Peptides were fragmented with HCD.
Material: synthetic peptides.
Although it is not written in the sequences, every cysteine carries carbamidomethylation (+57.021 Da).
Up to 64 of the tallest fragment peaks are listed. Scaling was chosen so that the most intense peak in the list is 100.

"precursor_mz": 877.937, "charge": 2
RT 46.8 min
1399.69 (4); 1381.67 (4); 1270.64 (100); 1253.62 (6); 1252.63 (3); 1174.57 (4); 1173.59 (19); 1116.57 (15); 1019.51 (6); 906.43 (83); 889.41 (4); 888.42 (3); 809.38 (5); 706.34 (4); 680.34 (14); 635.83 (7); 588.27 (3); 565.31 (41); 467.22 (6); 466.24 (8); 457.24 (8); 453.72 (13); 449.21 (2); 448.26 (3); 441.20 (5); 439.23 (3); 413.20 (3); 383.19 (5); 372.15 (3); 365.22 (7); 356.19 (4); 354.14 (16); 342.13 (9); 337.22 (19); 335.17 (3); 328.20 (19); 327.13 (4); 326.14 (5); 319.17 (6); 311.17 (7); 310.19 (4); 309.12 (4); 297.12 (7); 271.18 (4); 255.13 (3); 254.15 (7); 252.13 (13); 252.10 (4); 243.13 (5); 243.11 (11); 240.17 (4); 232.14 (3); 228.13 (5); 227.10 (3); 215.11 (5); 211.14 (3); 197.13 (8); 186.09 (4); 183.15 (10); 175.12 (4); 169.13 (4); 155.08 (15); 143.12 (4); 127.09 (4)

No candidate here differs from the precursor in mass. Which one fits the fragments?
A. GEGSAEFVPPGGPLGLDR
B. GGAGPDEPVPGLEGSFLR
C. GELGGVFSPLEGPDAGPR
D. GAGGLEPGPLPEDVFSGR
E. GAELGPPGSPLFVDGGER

D

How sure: 99%
Fragment matches: 1270.64 is y12 | 906.43 is y8 | 565.31 is y5 | 1173.59 is y11 | 328.20 is a5 | 155.08 is internal PG | 1116.57 is y10 | 680.34 is y6 | 252.13 is internal PGP | 243.11 is b4 | 183.15 is internal PL-CO | 342.13 is internal PED | 466.24 is y4 | 365.22 is internal PGPL | 635.83 is y12++ | 319.17 is y3 | 1019.51 is y9 | 467.22 is b6-H2O | 1253.62 is y12-NH3 | 228.13 is internal GGL | 809.38 is y7 | 243.13 is internal LE | 215.11 is y2-NH3 | 441.20 is internal PEDV | 356.19 is b5 | 127.09 is internal PG-CO | 1381.67 is y13-H2O | 175.12 is y1 | 1399.69 is y13 | 186.09 is b3 | 889.41 is y8-NH3 | 211.14 is internal PL | 1252.63 is y12-H2O | 227.10 is internal EP | 232.14 is y2 | 888.42 is y8-H2O | 588.27 is internal PEDVF | 449.21 is y4-NH3